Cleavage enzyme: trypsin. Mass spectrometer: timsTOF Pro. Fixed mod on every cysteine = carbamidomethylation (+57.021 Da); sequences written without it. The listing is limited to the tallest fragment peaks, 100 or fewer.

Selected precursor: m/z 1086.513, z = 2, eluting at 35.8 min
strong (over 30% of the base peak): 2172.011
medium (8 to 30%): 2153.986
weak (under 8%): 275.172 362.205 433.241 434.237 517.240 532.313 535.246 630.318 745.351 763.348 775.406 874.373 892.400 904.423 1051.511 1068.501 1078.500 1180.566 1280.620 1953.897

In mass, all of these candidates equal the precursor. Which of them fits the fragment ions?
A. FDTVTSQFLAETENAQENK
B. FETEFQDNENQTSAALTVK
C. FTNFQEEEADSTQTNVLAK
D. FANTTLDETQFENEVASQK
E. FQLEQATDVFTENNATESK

D, namely FANTTLDETQFENEVASQK. How many b and y ions match? 0 for A, 0 for B, 0 for C, 12 for D and 3 for E.

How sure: confident
Matched peaks: y2 = 275.17, y3 = 362.21, y4 = 433.24, b5-H2O = 517.24, y5 = 532.31, b5 = 535.25, b6-H2O = 630.32, b7-H2O = 745.35, b7 = 763.35, y7 = 775.41, b8 = 892.40, y8 = 904.42, y9 = 1051.51, y11 = 1280.62, y17 = 1953.90, precursor = 2172.01